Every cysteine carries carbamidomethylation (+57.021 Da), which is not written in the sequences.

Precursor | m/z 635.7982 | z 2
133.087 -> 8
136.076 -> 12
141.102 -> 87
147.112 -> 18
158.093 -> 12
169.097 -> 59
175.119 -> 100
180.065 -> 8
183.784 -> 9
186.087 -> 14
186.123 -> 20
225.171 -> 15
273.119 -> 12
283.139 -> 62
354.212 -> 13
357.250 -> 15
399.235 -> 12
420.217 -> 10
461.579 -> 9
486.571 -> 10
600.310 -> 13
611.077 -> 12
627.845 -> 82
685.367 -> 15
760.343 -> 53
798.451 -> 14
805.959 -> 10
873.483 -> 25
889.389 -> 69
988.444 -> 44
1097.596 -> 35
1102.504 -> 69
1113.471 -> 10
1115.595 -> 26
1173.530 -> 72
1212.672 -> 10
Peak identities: y1 175.119, y4 600.310, y5 760.343, y6 889.389, y7 988.444, y8 1102.504, y9 1173.530, b2 169.097, b3 283.139, y1-NH3 158.093, y3-NH3 420.217, a2 141.102, internal AN 186.087, imm(Y) 136.076
Likeliest peptide: PANVECYYVR
Posterior probability: 99%
Not ruled out: none in contention
Molecular formula: C56H83N15O17S | Precursor error: +0.5 ppm | Share of listed intensity explained: 64% | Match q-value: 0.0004 | From protein: UTP--glucose-1-phosphate uridylyltransferase (galU, Q1LK18) | Protein positions: 96-105

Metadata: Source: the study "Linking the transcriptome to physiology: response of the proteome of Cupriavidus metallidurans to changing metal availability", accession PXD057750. Sample species: Cupriavidus metallidurans CH34. Proteins were proteolysed with trypsin. The mass spectrometer used was Orbitrap Exploris 480, with HCD as the fragmentation method.